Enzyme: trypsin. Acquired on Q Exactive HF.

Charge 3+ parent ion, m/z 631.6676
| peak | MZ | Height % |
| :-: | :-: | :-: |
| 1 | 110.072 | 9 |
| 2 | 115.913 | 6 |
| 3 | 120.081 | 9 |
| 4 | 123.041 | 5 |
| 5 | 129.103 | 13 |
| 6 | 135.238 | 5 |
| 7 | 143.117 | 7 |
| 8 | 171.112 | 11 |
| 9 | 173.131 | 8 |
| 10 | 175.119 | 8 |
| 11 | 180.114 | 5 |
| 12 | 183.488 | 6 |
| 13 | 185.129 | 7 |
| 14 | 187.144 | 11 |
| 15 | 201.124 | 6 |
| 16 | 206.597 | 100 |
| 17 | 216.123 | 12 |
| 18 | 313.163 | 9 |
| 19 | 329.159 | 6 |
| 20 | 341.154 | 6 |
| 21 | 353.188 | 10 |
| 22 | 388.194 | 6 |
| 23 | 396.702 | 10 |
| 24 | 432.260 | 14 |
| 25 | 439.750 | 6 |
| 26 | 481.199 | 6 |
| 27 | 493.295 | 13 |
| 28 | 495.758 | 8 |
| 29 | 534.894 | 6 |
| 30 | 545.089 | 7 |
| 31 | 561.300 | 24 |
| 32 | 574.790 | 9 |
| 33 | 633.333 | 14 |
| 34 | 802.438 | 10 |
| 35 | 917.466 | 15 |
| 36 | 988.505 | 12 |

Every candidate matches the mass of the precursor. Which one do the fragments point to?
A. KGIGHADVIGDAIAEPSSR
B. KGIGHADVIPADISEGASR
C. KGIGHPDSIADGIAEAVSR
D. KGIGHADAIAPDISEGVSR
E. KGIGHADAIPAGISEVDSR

The peptide is KGIGHPDSIADGIAEAVSR (C). A count of matched b and y ions gives 2 for A, 2 for B, 10 for C, 2 for D and 2 for E.

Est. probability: 99%
Identified fragments:
mz,ion
561.300,y5
917.466,y9
432.260,y4
493.295,b5
988.505,y10
396.702,b8++
353.188,b7++
802.438,y8
110.072,immonium H
574.790,b12++
175.119,y1
388.194,b8-NH3++